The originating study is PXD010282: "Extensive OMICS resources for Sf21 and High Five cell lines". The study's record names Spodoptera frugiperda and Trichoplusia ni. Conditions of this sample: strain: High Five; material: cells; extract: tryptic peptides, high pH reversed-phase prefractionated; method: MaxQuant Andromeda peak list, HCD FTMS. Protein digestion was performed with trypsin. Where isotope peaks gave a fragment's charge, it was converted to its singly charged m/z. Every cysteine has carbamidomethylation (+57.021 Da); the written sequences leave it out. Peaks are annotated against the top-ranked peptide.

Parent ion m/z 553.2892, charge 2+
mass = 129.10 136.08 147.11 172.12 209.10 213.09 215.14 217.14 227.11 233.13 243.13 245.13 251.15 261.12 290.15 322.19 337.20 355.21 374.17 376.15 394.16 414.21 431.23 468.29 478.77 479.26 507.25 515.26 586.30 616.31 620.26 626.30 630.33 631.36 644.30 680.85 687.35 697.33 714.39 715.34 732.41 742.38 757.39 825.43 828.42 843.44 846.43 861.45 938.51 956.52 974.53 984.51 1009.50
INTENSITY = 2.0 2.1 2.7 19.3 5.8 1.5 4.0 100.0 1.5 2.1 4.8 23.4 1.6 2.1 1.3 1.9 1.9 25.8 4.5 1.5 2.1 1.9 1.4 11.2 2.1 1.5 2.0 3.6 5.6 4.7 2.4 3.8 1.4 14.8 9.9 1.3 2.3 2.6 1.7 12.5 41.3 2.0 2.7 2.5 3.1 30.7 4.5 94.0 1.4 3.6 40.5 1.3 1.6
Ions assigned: 147.11: y(1), 355.21: y(3), 468.29: y(4), 631.36: y(5), 732.41: y(6), 861.45: y(7), 431.23: y(7)++, 974.53: y(8), 245.13: b(2), 129.10: y(1)-H2O, 337.20: y(3)-H2O, 714.39: y(6)-H2O, 843.44: y(7)-H2O, 956.52: y(8)-H2O, 478.77: y(8)-H2O++, 479.26: y(8)-NH3++, 217.14: a(2), 209.10: int(HA), 215.14: int(LE-CO), 243.13: int(LE), 251.15: int(LH), 322.19: int(LHA), 376.15: int(ETY-H2O), 394.16: int(ETY), 414.21: int(YLH), 507.25: int(LETY), 515.26: int(TYLH), 136.08: Imm-Y
Peptide candidates:
- MLETYLHAK (secure)
Formula: C50H80N12O14S
Error: +0.1 ppm
Share of listed intensity explained: 81%
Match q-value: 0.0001
Precursor neutral mass: 1104.564 Da